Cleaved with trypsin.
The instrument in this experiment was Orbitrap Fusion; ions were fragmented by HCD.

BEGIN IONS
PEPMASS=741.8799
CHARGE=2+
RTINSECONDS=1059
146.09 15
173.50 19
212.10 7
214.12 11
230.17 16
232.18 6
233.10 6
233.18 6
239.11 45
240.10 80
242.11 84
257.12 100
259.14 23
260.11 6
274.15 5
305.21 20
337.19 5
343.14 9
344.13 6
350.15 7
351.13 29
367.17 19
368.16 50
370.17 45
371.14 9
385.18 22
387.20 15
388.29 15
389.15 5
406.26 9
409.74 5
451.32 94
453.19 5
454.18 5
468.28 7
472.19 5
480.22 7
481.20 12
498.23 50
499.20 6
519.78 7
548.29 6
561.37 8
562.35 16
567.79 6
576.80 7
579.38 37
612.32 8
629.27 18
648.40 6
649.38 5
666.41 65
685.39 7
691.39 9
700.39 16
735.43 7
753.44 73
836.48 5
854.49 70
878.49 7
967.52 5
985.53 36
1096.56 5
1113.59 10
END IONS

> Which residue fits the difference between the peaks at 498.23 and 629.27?
They sit 131.04 apart, and that matches methionine (M) (residue mass 131.04).

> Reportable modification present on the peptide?
Yes, the following: acetylation on the N-terminus and a TMTpro tag on K10.

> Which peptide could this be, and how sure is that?
(+42.01)-AQQQMTSSQK(+304.21)
Estimated probability: 0.99

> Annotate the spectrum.
y1 at 451.32 | y2 at 579.38 | y3 at 666.41 | y4 at 753.44 | y5 at 854.49 | y6 at 985.53 | y7 at 1113.59 | b2 at 242.11 | b3 at 370.17 | b4 at 498.23 | b5 at 629.27 | y2-18 at 561.37 | y2-17 at 562.35 | y3-18 at 648.40 | y3-17 at 649.38 | y4-18 at 735.43 | y5-18 at 836.48 | y6-18 at 967.52 | y7-17 at 1096.56 | y7-18(2+) at 548.29 | y8-18(2+) at 612.32 | b4-18 at 480.22 | b4-17 at 481.20 | a2 at 214.12 | int. MT at 233.10 | int. QQ at 257.12 | int. QM at 260.11 | int. QQQ at 385.18 | whole tag at 305.21

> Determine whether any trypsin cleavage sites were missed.
No, none.